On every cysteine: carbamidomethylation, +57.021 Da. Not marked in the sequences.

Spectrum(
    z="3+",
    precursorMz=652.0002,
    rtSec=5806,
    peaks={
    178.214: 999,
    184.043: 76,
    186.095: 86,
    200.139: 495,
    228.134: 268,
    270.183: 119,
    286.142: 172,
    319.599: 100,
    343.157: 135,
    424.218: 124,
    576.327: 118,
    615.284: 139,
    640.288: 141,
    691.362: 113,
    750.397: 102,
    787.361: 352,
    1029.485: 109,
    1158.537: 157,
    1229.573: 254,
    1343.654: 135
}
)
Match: NLDIGVLAEK(gg)FSCAFR
How sure: good, 90%
Alternative assignments: -
Elemental formula: C86H136N24O26S | Calculated mass: 1952.9778 Da | Cleavages seen: 7 of 15 | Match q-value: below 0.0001 | Source protein: Protein MMS22-like (MMS22L, Q6ZRQ5) | Protein positions: 585-600 | Taxon: Homo sapiens | Measured neutral mass: 1952.979 Da | Residues the ladder does not order: N1-L2, I4-L7, S12-R16
Marked peaks:
y5+ 640.288
y6+ +F 787.361
y7+ +K(gg) 1029.485
y8+ +E 1158.537
y9+ +A 1229.573
y9++ 615.284
b2+ +NL 228.134
b3+ +D 343.157
a2+ 200.139
int(IGV) 270.183
int(DIG) 286.142

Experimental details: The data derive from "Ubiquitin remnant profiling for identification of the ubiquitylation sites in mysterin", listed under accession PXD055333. The sample was obtained from Homo sapiens. The sample: strain: HEK293T; material: cells; genotype: mysterin RING finger mutant (H4014N) overexpression; extract: K-ε-GG ubiquitin remnant peptide enrichment. The digest was prepared with trypsin. Mass spectrometer Orbitrap Fusion Lumos, fragmentation HCD.